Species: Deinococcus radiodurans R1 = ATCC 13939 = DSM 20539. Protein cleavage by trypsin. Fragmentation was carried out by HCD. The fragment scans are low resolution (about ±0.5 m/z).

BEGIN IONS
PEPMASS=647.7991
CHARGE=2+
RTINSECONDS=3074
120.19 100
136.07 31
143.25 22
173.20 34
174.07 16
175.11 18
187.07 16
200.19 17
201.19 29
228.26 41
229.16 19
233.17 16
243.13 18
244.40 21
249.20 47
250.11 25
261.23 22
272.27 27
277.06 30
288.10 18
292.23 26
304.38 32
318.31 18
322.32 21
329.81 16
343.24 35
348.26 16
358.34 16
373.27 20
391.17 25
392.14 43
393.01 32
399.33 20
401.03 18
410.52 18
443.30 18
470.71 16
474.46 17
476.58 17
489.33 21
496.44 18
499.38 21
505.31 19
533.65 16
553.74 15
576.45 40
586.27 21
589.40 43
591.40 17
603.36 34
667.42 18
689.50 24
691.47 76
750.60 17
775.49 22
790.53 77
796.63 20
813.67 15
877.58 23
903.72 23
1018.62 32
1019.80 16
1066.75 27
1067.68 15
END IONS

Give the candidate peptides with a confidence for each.
FEDLVDGESQR, confident

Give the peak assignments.
790.53: y7
691.47: y6
249.20: a2
392.14: b3
576.45: y5
1018.62: y9
903.72: y8
505.31: b4
175.11: y1
1019.80: y9 isotope

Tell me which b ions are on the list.
b3 and b4.

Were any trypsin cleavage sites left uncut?
No missed sites.

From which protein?
Pyruvate dehydrogenase E1 component (DR_0257, Q9RXQ2), residues 354 to 364.